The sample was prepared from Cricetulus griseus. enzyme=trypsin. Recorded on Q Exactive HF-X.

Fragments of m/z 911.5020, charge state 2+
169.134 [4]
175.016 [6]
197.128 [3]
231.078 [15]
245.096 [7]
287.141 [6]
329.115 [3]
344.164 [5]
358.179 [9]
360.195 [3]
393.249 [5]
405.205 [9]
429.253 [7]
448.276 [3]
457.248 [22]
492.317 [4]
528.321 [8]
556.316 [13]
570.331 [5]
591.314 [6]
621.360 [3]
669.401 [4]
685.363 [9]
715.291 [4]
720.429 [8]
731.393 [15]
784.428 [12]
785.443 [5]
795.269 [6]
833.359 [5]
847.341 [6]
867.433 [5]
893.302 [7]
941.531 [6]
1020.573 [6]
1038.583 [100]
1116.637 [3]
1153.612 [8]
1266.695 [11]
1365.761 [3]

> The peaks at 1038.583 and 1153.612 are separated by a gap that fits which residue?
The gap amounts to 115.029; the matching residue is aspartate (D) at residue mass 115.027.

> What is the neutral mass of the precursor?
1820.989 Da, found by subtracting 1.00728 from the m/z and multiplying the difference by 2.

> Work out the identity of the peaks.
{"448.276": "y4", "731.393": "y7", "941.531": "y9", "1038.583": "y10", "1153.612": "y11", "1266.695": "y12", "1365.761": "y13", "197.128": "b2", "344.164": "b3", "457.248": "b4", "556.316": "b5", "669.401": "b6", "784.428": "b7", "1020.573": "y10-H2O", "393.249": "b4-CH4SO", "492.317": "b5-CH4SO", "720.429": "b7-CH4SO", "169.134": "a2", "429.253": "a4", "528.321": "a5", "245.096": "int. PM(+15.99)", "358.179": "int. PM(+15.99)L", "360.195": "int. M(+15.99)LV", "570.331": "int. PM(+15.99)LVL", "591.314": "int. PPLPAN(+0.98)", "685.363": "int. PM(+15.99)LVLD"}

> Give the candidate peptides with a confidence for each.
VPM(+15.99)LVLDPPLPAN(+0.98)STLK (confidence 95%)

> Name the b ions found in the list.
b2, b3, b4, b5, b6 and b7.

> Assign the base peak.
The peak at m/z 1038.583 belongs to y10, i.e. the last 10 residues (PPLPANSTLK), charge 1+.

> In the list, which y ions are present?
y4, y7, y9, y10, y11, y12 and y13.